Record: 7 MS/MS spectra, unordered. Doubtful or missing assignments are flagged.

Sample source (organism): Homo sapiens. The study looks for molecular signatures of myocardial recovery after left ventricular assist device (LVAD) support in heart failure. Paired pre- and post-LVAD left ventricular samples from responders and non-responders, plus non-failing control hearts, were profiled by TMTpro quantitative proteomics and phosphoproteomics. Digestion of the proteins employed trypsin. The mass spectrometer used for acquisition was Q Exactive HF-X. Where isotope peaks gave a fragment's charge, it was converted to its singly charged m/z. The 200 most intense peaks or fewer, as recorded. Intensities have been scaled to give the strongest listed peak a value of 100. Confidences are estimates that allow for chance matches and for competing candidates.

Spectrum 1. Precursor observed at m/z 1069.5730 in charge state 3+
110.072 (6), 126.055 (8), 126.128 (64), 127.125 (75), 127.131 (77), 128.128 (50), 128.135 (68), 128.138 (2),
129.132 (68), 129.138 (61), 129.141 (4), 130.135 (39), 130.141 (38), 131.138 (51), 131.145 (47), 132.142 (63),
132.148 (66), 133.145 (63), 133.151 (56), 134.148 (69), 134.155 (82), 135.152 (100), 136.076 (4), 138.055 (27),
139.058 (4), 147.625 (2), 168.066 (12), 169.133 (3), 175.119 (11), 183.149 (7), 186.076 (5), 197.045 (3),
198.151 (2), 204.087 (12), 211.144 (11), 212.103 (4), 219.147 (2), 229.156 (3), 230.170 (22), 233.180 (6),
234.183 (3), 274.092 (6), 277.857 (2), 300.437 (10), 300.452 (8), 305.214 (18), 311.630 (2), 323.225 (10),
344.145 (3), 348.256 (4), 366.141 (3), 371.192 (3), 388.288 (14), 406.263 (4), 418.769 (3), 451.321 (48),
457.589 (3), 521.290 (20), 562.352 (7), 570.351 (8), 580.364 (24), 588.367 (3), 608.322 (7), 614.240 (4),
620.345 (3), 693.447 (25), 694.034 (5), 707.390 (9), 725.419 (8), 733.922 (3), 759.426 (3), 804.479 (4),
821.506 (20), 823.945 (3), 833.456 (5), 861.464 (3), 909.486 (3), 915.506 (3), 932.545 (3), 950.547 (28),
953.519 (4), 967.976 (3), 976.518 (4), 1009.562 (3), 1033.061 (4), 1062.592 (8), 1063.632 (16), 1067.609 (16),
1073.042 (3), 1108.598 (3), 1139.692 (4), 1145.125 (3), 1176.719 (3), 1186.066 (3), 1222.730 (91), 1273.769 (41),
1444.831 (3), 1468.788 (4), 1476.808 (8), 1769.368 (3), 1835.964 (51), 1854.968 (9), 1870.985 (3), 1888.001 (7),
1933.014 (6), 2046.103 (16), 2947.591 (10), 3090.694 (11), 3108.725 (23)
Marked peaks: y1 +K[TMTpro] 451.321 | y2 +E 580.364 | y3 +L 693.447 | y4 +Q 821.506 | y5 +E 950.547 | y6 +L 1063.632 | y7 +L 1176.719 | y8 +P 1273.769 | y10 +GN 1444.831 | b1 +[TMTpro]-T 406.263 | b2 +D 521.290 | b3 +S 608.322 | b4 +V 707.390 | b5 +K[TMTpro] 1139.692 | b5 2+ 570.351 | b8 2+ +TPE 733.922 | y2-H2O 562.352 | y4-NH3 804.479 | y5-H2O 932.545 | b6-H2O 1222.730 | b11-H3PO4 2+ 861.464 | b12-H3PO4 1835.964 | b13-H3PO4 1933.014 | b14-H3PO4 2046.103 | int(PL-CO) 183.149 | int(PL) 211.144 | int(NP) 212.103 | int(LEQ) 371.192 | tag ion 305.214 | reporter 126.128 | reporter 127.125 | reporter 127.131 | reporter 128.128 | reporter 128.135 | reporter 128.138 | reporter 129.132 | reporter 129.138 | reporter 129.141 | reporter 130.135 | reporter 130.141 | reporter 131.138 | reporter 131.145 | reporter 132.142 | reporter 132.148 | reporter 133.145 | reporter 133.151 | reporter 134.148 | reporter 134.155 | reporter 135.152
Best hit: [TMTpro]-TDSVK[TMTpro]TPES[Phospho]EGNPLLEQLEK[TMTpro]
Match probability: 70%
Alternatives: [TMTpro]-TDSVK[TMTpro]T[Phospho]PESEGNPLLEQLEK[TMTpro] - 30%
Neutral mass: 3205.697 Da

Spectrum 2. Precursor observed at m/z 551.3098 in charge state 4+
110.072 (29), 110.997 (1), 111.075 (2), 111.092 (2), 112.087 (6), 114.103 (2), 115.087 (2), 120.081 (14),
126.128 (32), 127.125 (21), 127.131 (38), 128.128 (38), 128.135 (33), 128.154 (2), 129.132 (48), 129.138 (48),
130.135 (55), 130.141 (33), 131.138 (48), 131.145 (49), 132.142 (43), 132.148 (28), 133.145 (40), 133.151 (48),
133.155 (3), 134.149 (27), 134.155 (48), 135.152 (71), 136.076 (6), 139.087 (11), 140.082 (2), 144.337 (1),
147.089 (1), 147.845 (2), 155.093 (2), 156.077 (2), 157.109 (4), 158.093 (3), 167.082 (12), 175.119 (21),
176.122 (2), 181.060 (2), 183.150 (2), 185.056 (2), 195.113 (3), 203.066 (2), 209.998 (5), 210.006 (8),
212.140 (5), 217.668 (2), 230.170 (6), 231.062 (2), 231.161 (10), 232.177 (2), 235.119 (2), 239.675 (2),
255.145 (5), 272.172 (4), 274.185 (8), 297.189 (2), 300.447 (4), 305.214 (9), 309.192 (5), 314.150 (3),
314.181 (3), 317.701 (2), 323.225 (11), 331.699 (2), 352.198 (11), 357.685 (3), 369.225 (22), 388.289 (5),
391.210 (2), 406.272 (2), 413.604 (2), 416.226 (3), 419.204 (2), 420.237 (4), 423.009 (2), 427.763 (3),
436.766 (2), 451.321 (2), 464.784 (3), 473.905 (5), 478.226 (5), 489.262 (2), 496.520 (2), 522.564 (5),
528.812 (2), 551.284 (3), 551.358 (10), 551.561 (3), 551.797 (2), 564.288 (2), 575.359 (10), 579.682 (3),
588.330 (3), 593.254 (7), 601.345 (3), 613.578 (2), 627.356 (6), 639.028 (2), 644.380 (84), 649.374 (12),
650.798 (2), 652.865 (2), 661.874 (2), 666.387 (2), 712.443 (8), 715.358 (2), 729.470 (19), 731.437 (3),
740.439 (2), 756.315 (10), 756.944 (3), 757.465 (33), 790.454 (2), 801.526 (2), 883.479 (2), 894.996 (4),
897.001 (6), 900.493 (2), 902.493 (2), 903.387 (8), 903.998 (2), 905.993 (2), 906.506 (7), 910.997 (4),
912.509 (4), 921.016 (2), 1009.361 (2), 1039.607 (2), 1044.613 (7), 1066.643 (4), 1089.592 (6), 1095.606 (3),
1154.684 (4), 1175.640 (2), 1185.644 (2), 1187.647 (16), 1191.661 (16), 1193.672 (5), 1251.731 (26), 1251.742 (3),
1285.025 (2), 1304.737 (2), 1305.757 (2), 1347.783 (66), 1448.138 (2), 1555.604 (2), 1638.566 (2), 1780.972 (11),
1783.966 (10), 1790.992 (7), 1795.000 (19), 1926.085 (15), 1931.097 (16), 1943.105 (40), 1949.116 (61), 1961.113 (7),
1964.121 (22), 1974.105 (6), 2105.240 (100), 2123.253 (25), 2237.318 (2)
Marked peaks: y1 +R 175.119 | y2 +P 272.172 | y3 +P 369.225 | y4 +K[TMTpro] 801.526 | y6 +HQ 1066.643 | y9 +PPS 1347.783 | b1 2+ +[TMTpro]-R 231.161 | b2 +N 575.359 | y1-H2O 157.109 | y1-NH3 158.093 | y2-NH3 255.145 | y3-NH3 352.198 | b3-H3PO4 644.380 | b4-H3PO4 757.465 | b5-H3PO4 2+ 427.763 | b8-H3PO4 2+ 588.330 | int(PPSH) 419.204 | imm. H 110.072 | imm. R-NH3 112.087 | tag ion 305.214 | reporter 126.128 | reporter 127.125 | reporter 127.131 | reporter 128.128 | reporter 128.135 | reporter 129.132 | reporter 129.138 | reporter 130.135 | reporter 130.141 | reporter 131.138 | reporter 131.145 | reporter 132.142 | reporter 132.148 | reporter 133.145 | reporter 133.151 | reporter 133.155 | reporter 134.149 | reporter 134.155 | reporter 135.152 | imm. H iso1 111.075 | y1 iso1 176.122
Best hit: [TMTpro]-RNS[Phospho]LPPSHQK[TMTpro]PPR
Match probability: 95%
Alternatives: none
Monoisotopic mass: 2201.2080 Da
Error: +1.0 ppm
Intensity explained: 58%
Backbone bonds with an ion: 8 of 12
Neutral mass: 2201.210 Da

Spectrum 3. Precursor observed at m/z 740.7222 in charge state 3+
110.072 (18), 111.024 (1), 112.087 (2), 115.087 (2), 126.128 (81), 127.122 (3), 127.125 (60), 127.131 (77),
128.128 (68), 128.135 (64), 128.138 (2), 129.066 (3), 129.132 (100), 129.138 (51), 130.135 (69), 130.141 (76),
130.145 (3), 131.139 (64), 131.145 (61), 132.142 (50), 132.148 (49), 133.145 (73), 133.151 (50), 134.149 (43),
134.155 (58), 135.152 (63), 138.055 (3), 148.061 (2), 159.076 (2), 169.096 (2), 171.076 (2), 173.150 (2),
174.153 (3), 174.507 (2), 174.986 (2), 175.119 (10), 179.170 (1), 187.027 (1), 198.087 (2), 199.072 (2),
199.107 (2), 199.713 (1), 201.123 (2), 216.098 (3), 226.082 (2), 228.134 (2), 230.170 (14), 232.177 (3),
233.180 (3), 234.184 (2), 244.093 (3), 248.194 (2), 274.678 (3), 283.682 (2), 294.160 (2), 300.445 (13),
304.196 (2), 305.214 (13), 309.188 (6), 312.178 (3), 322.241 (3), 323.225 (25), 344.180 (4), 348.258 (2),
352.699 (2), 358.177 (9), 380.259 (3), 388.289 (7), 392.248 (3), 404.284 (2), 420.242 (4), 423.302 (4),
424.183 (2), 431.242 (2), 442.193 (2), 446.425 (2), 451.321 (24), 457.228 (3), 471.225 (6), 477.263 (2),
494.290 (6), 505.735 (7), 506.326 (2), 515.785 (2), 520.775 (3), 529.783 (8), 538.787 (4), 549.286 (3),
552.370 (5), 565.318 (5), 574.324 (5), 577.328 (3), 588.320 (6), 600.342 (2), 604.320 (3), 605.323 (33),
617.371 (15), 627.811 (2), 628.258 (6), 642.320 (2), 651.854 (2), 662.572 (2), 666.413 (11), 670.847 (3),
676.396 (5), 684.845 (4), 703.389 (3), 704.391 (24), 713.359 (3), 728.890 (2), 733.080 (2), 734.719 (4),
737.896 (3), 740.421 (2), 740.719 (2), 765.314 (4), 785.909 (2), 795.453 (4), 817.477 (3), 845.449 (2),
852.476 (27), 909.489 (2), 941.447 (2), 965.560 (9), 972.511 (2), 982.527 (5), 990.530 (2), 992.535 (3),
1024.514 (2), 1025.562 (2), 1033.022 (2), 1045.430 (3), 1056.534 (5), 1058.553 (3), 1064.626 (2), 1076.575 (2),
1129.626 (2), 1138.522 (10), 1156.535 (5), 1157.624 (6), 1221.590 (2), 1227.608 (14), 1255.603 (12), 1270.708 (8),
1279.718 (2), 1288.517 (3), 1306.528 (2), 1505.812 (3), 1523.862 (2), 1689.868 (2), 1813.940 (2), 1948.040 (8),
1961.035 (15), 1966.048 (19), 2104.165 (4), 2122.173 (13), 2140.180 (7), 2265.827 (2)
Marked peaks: y1 +K[TMTpro] 451.321 | y2 +T 552.370 | y3 +N 666.413 | y4 +E 795.453 | y5 +G 852.476 | y6 +I 965.560 | y7 +V 1064.626 | y9 +SQ 1279.718 | y11 +PE 1505.812 | b1 +[TMTpro]-S 392.248 | b2 2+ +R 274.678 | b3 2+ +S[Phospho] 358.177 | b5 +PE 941.447 | b5 2+ 471.225 | b7 +SQ 1156.535 | b8 +V 1255.603 | b9 2+ +I 684.845 | b10 2+ +G 713.359 | b3-H3PO4 617.371 | b3-H3PO4 2+ 309.188 | b6-H2O 2+ 505.735 | b7-H3PO4 1058.553 | b7-H2O 1138.522 | b7-H3PO4 2+ 529.783 | b8-H3PO4 1157.624 | b9-H3PO4 1270.708 | b11-H3PO4 2+ 728.890 | b12-H3PO4 2+ 785.909 | a8 1227.608 | precursor-H2O 3+ 734.719 | precursor 3+ 740.719 | int(PESQ) 442.193 | imm. R-NH3 112.087 | tag ion 305.214 | reporter 126.128 | reporter 127.122 | reporter 127.125 | reporter 127.131 | reporter 128.128 | reporter 128.135 | reporter 128.138 | reporter 129.132 | reporter 129.138 | reporter 130.135 | reporter 130.141 | reporter 130.145 | reporter 131.139 | reporter 131.145 | reporter 132.142 | reporter 132.148 | reporter 133.145 | reporter 133.151 | reporter 134.149 | reporter 134.155 | reporter 135.152
Best hit: [TMTpro]-SRS[Phospho]PESQVIGENTK[TMTpro]
Match probability: 99%
Alternatives: none
Monoisotopic mass: 2219.1444 Da
Error: +0.2 ppm
Intensity explained: 76%
Backbone bonds with an ion: 11 of 13
Neutral mass: 2219.145 Da

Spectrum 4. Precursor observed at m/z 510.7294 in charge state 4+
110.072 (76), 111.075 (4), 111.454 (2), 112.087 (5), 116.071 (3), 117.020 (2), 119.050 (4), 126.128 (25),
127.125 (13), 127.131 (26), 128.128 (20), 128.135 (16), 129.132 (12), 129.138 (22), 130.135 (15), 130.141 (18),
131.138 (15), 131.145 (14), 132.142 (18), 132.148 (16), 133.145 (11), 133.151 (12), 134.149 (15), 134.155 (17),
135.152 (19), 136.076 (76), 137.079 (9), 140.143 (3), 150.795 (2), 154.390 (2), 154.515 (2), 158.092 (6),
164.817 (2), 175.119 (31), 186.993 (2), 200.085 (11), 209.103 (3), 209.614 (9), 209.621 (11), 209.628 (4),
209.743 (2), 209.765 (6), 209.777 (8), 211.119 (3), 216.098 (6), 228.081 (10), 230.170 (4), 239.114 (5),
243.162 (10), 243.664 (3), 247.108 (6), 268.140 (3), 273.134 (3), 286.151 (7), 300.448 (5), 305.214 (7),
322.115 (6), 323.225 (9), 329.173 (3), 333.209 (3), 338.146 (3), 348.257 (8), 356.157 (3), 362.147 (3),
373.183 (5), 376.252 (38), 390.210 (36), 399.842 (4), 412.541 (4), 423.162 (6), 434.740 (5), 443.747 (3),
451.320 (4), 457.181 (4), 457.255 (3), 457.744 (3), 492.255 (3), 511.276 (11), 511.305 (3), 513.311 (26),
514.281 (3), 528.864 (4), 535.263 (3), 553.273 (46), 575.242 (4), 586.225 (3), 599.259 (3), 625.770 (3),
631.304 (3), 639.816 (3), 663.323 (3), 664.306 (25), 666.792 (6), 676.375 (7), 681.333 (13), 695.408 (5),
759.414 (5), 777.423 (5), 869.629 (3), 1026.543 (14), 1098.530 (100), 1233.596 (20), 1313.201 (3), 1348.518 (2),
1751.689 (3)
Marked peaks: y1 +R 175.119 | y3 +SQ 390.210 | y4 +Y 553.273 | y5 +Q 681.333 | b1 +[TMTpro]-A 376.252 | b2 +H 513.311 | b3 +Y 676.375 | b4 +T 777.423 | b5 2+ +H 457.744 | y1-NH3 158.092 | y2-NH3 286.151 | y3-NH3 373.183 | y4-H2O 535.263 | y5-H2O 663.323 | y5-NH3 664.306 | b4-H2O 759.414 | b6-H3PO4 2+ 492.255 | b7-H3PO4 1098.530 | b8-H3PO4 2+ 631.304 | a1 348.257 | int(TH-CO) 211.119 | int(SQ) 216.098 | int(TH) 239.114 | imm. H 110.072 | imm. R-NH3 112.087 | imm. Y 136.076 | tag ion 305.214 | reporter 126.128 | reporter 127.125 | reporter 127.131 | reporter 128.128 | reporter 128.135 | reporter 129.132 | reporter 129.138 | reporter 130.135 | reporter 130.141 | reporter 131.138 | reporter 131.145 | reporter 132.142 | reporter 132.148 | reporter 133.145 | reporter 133.151 | reporter 134.149 | reporter 134.155 | reporter 135.152 | imm. H iso1 111.075 | imm. Y iso1 137.079
Best hit: [TMTpro]-AHYTHS[Phospho]DYQYSQR
Match probability: 99%
Alternatives: none
Monoisotopic mass: 2038.8859 Da
Error: +1.3 ppm
Intensity explained: 76%
Backbone bonds with an ion: 9 of 12
Neutral mass: 2038.888 Da

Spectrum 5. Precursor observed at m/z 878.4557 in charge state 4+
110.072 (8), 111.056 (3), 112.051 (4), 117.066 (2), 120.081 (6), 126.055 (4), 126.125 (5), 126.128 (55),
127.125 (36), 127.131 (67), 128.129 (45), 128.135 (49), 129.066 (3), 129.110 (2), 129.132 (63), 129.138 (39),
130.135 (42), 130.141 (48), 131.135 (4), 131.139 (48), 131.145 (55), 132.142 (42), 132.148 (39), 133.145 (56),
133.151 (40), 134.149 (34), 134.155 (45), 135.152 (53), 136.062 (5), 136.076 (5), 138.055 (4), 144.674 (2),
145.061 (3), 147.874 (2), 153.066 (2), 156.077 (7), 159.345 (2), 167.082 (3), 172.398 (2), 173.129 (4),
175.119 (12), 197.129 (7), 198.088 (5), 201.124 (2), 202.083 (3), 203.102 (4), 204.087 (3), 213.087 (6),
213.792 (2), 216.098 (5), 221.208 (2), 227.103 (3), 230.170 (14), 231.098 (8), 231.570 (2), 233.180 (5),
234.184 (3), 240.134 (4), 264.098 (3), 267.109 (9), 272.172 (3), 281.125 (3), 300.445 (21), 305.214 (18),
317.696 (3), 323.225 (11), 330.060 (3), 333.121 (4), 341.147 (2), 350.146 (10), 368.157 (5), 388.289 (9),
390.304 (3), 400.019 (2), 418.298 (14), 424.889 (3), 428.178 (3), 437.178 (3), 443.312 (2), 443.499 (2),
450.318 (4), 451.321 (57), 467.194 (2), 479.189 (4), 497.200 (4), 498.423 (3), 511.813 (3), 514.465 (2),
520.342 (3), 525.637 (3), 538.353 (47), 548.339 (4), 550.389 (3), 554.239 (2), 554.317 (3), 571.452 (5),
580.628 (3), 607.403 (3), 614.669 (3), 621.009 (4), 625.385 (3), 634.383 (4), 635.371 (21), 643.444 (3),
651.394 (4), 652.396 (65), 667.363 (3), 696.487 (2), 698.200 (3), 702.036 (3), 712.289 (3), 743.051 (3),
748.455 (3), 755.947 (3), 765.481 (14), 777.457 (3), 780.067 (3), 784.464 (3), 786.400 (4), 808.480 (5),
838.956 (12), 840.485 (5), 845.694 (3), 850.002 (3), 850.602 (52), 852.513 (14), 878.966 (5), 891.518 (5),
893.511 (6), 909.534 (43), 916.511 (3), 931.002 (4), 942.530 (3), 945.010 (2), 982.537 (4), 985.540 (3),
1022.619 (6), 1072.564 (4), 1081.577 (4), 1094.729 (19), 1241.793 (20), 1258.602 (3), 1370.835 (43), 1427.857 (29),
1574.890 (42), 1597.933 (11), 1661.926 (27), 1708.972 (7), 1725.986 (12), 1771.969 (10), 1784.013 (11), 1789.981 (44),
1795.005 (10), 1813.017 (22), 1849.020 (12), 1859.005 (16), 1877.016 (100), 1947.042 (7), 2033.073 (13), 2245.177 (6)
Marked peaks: y1 +K[TMTpro] 451.321 | y2 +S 538.353 | y3 +N 652.396 | y4 +L 765.481 | y5 +S 852.513 | y6 +G 909.534 | y7 +I 1022.619 | y7 2+ 511.813 | b1 +[TMTpro]-L 418.298 | b2 +K[TMTpro] 850.602 | b4 +PF 1094.729 | b5 +F 1241.793 | b6 +E 1370.835 | b7 +G 1427.857 | b8 +M[Oxidation] 1574.890 | b9 +S 1661.926 | b10 +Q 1789.981 | b11 +S 1877.016 | b12 2+ +S 982.537 | y2-H2O 520.342 | y3-H2O 634.383 | y3-NH3 635.371 | y3-H2O 2+ 317.696 | y4-NH3 748.455 | y6-H2O 891.518 | b9-CH4SO 1597.933 | b10-CH4SO 1725.986 | b10-H2O 1771.969 | b11-CH4SO 1813.017 | b11-H2O 1859.005 | b13-H3PO4 2033.073 | a1 390.304 | a11 1849.020 | int(GS-CO) 117.066 | int(GS) 145.061 | int(SL-CO) 173.129 | int(SQ-H2O) 198.088 | int(SL) 201.124 | int(NS) 202.083 | int(TE-CO) 203.102 | int(TE-H2O) 213.087 | int(SQ) 216.098 | int(TE) 231.098 | imm. F 120.081 | tag ion 305.214 | reporter 126.125 | reporter 126.128 | reporter 127.125 | reporter 127.131 | reporter 128.129 | reporter 128.135 | reporter 129.132 | reporter 129.138 | reporter 130.135 | reporter 130.141 | reporter 131.135 | reporter 131.139 | reporter 131.145 | reporter 132.142 | reporter 132.148 | reporter 133.145 | reporter 133.151 | reporter 134.149 | reporter 134.155 | reporter 135.152
Best hit: [TMTpro]-LK[TMTpro]PFFEGM[Oxidation]SQSSS[Phospho]QTEIGSLNSK[TMTpro]
Match probability: 50%
Alternatives: [TMTpro]-LK[TMTpro]PFFEGM[Oxidation]SQSSSQT[Phospho]EIGSLNSK[TMTpro] - 35%; [TMTpro]-LK[TMTpro]PFFEGM[Oxidation]SQSS[Phospho]SQTEIGSLNSK[TMTpro] - 10%
Neutral mass: 3509.794 Da

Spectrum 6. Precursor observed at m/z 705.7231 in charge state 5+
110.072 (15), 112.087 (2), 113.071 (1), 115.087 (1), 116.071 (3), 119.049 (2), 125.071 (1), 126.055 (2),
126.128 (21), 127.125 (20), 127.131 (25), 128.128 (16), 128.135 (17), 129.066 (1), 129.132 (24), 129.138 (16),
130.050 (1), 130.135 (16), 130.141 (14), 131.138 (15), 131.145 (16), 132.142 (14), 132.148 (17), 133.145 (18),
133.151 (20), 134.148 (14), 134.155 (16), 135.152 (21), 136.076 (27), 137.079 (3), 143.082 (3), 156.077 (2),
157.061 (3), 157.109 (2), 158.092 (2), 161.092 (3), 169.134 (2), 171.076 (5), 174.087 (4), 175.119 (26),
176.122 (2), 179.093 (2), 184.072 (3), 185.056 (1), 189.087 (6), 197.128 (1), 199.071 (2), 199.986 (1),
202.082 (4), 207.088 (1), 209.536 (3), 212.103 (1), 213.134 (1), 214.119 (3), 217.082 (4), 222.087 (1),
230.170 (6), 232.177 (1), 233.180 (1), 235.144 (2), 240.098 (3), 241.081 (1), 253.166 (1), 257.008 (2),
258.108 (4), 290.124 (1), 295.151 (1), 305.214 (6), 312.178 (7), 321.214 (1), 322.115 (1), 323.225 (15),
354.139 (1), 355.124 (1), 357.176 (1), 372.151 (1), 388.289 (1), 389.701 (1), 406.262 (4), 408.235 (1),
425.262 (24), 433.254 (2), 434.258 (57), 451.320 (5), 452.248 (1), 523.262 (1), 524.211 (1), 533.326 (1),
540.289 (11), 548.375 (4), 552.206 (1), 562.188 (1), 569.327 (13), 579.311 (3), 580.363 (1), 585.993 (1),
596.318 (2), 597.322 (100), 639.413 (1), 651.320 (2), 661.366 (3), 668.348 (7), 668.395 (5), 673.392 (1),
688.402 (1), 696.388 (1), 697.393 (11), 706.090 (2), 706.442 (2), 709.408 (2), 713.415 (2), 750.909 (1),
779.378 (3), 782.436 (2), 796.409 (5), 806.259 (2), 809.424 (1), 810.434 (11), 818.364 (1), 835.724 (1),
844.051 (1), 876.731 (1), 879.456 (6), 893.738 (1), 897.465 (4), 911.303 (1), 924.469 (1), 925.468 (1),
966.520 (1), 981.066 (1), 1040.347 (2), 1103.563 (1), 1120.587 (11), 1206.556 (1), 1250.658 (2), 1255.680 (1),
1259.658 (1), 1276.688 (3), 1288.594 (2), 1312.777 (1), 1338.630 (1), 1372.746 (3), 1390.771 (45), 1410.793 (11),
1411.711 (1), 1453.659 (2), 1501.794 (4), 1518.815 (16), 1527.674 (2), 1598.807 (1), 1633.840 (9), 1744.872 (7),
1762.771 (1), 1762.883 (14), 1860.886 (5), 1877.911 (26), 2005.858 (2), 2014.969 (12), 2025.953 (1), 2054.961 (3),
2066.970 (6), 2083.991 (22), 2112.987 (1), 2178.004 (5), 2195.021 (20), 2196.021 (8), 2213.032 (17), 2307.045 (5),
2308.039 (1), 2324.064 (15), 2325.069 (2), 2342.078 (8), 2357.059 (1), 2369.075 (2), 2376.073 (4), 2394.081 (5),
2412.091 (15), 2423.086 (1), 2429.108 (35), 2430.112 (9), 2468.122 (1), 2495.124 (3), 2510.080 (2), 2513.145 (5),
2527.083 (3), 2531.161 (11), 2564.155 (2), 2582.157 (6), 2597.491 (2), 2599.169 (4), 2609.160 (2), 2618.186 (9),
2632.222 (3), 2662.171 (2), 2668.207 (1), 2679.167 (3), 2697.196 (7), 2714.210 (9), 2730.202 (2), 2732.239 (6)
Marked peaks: y1 +R 175.119 | y2 +H 312.178 | y3 +L 425.262 | y3 2+ 213.134 | y4 +D 540.289 | y5 +Q 668.348 | y6 +Q 796.409 | y7 +Q 924.469 | y9 +PV 1120.587 | y10 +R 1276.688 | y12 +EI 1518.815 | y13 +D 1633.840 | y14 +E 1762.883 | y15 +D 1877.911 | y16 +H 2014.969 | y20 2527.083 | b1 +[TMTpro]-E 434.258 | b2 +Y 597.322 | b3 +V 696.388 | b4 +N 810.434 | b5 +S 897.465 | y1-H2O 157.109 | y1-NH3 158.092 | y2-NH3 295.151 | y3-NH3 408.235 | y4-NH3 523.262 | y5-NH3 651.320 | y6-NH3 779.378 | y6-H2O 2+ 389.701 | y9-NH3 1103.563 | y10-NH3 1259.658 | y11-NH3 1372.746 | y12-NH3 1501.794 | y12-H2O 2+ 750.909 | y14-H2O 1744.872 | y15-NH3 1860.886 | y17-H3PO4 2083.991 | y18-H3PO4 2213.032 | y19-H3PO4 2342.078 | y20-H3PO4 2429.108 | y20-NH3 2510.080 | b2-H2O 579.311 | b5-H2O 879.456 | b17-H3PO4 2307.045 | a1 406.262 | a2 569.327 | a3 668.395 | a4 782.436 | int(ST-CO) 161.092 | int(PV-CO) 169.134 | int(ST-H2O) 171.076 | int(NS-CO) 174.087 | int(NS-H2O) 184.072 | int(ST) 189.087 | int(PV) 197.128 | int(SE-H2O) 199.071 | int(NS) 202.082 | int(VN) 214.119 | int(SE) 217.082 | int(QDL) 357.176 | int(QQD) 372.151 | imm. H 110.072 | imm. R-NH3 112.087 | imm. Y 136.076 | tag ion 305.214 | reporter 126.128 | reporter 127.125 | reporter 127.131 | reporter 128.128 | reporter 128.135 | reporter 129.132 | reporter 129.138 | reporter 130.135 | reporter 130.141 | reporter 131.138 | reporter 131.145 | reporter 132.142 | reporter 132.148 | reporter 133.145 | reporter 133.151 | reporter 134.148 | reporter 134.155 | reporter 135.152 | imm. Y iso1 137.079 | y1 iso1 176.122 | y7 iso1 925.468 | b17-H3PO4 iso1 2308.039 | y20-H3PO4 iso1 2430.112
Best hit: [TMTpro]-EYVNSTSEES[Phospho]HDEDEIRPVQQQDLHR
Match probability: 60%
Alternatives: [TMTpro]-EYVNSTS[Phospho]EESHDEDEIRPVQQQDLHR - 35%
Neutral mass: 3523.579 Da

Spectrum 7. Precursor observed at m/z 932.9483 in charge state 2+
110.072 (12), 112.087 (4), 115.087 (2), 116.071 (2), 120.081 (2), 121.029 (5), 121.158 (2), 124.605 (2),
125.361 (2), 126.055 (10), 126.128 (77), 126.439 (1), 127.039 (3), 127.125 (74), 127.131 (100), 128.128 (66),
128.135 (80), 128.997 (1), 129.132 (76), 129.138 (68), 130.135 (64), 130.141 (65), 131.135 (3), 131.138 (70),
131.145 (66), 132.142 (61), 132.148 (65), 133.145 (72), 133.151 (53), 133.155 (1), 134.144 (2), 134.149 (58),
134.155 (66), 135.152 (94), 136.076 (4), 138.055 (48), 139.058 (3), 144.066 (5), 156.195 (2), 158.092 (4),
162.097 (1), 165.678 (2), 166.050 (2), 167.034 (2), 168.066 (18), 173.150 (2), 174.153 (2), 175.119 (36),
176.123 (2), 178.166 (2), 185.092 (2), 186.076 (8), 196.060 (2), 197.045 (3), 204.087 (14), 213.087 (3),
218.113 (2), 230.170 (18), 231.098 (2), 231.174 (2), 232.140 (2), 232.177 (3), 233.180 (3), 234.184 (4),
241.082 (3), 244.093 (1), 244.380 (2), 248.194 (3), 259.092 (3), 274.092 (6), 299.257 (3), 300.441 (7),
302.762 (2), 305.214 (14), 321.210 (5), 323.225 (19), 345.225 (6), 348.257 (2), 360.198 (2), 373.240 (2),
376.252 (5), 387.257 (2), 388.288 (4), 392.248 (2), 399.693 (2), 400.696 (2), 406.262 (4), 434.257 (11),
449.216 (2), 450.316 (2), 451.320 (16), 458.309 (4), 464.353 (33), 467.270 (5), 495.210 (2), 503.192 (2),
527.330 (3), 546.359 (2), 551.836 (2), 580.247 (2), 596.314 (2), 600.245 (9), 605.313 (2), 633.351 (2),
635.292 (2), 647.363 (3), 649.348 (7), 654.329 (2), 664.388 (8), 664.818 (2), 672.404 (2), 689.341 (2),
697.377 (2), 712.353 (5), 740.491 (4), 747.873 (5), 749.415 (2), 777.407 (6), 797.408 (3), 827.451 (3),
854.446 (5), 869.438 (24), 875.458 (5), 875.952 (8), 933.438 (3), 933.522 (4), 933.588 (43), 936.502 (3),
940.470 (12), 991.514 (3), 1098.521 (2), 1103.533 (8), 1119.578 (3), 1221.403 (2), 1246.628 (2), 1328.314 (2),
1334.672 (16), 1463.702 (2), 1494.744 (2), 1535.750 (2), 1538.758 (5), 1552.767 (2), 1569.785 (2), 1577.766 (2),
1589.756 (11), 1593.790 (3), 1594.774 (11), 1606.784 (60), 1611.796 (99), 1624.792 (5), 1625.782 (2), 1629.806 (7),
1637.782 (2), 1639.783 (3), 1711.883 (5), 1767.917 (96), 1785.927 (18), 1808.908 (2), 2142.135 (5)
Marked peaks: y1 +R 175.119 | y3 +AV 345.225 | y4 +L 458.309 | b1 +[TMTpro]-E 434.257 | b3 +SQ 649.348 | b4 +Q 777.407 | b5 +Y 940.470 | b6 +Y 1103.533 | y1-NH3 158.092 | y5-H3PO4 527.330 | y6-H3PO4 664.388 | y7-H3PO4 827.451 | y10-H3PO4 1246.628 | a1 406.262 | a4 749.415 | imm. H 110.072 | imm. R-NH3 112.087 | imm. Y 136.076 | tag ion 305.214 | reporter 126.128 | reporter 127.125 | reporter 127.131 | reporter 128.128 | reporter 128.135 | reporter 129.132 | reporter 129.138 | reporter 130.135 | reporter 130.141 | reporter 131.135 | reporter 131.138 | reporter 131.145 | reporter 132.142 | reporter 132.148 | reporter 133.145 | reporter 133.151 | reporter 133.155 | reporter 134.144 | reporter 134.149 | reporter 134.155 | reporter 135.152 | y1 iso1 176.123
Best hit: [TMTpro]-ESQQYYHS[Phospho]LAVR
Match probability: 90%
Alternatives: none
Monoisotopic mass: 1863.8841 Da
Error: -1.1 ppm
Intensity explained: 63%
Backbone bonds with an ion: 8 of 11
Neutral mass: 1863.882 Da